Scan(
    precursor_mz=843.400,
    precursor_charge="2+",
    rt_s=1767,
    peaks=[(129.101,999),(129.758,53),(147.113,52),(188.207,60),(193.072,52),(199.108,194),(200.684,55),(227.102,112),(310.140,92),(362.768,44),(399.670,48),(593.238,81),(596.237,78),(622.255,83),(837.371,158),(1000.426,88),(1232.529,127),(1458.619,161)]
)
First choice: VKPETMYIQC(cam)DSSK, fairly confident
Mods: carbamidomethylation on C10; Molecular formula: C71H116N18O25S2; Theoretical neutral mass: 1684.7800 Da; Backbone bonds with an ion: 6 of 13; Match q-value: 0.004; Order not shown by the fragments: V1-K2, P3-E4, T5-M6, I8-Q9, C10-S13
Ion assignments:
129.10: y1-H2O
147.11: y1
596.24: y5
622.26: internal PETMY
837.37: y7
1000.43: y8
1232.53: y10
1458.62: y12

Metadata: The sample: organism: Treponema pedis; material: cell pellet. enzyme=trypsin. Instrument = Q Exactive.